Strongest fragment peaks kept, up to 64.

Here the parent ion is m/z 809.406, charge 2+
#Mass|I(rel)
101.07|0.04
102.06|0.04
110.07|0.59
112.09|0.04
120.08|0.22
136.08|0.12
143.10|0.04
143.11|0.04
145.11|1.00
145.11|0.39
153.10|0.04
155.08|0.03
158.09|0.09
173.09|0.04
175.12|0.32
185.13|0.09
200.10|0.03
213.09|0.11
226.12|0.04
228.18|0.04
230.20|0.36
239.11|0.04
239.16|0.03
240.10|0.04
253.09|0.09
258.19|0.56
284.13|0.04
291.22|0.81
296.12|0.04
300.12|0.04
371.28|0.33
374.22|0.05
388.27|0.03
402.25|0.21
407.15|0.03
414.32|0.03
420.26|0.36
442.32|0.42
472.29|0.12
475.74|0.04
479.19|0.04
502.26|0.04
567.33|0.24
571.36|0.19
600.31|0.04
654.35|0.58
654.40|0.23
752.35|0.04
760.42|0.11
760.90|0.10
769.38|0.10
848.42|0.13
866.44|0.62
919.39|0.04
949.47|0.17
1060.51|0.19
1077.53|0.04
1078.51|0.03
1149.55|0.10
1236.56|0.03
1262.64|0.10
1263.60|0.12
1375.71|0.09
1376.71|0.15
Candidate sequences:
* [+144.1021]-ILAET[+79.9663]PDSFEK[+144.1021] [99%]
Mods: an iTRAQ 4-plex tag on the N-terminus, phosphorylation on T5 and an iTRAQ 4-plex tag on K11; Formula: C64[13C]6H113N14[15N]2O25P; Calculated mass: 1616.7942 Da; Share of listed intensity explained: 63%
Ion assignments: 102.06 = imm(E), 120.08 = imm(F), 145.11 = whole tag, 185.13 = int(LA), 213.09 = int(PD), 230.20 = a1, 258.19 = b1, 291.22 = y1, 300.12 = int(PDS), 371.28 = b2, 402.25 = y2-H2O, 414.32 = a3, 420.26 = y2, 442.32 = b3, 567.33 = y3, 571.36 = b4, 654.40 = b5-H3PO4, 752.35 = y5-NH3, 760.42 = p-H3PO4 2+, 769.38 = y5, 848.42 = y6-H2O, 866.44 = y6, 949.47 = y7-H3PO4, 1078.51 = y8-H3PO4, 1149.55 = y9-H3PO4, 1262.64 = y10-H3PO4

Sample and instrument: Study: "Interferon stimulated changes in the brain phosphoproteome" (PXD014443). Sampled organism(s): Mus musculus. Experimental condition: material: primary astrocytes; extract: singly phosphorylated peptides; fraction: 2. Proteins were proteolysed with trypsin. Analysis was carried out on Q Exactive.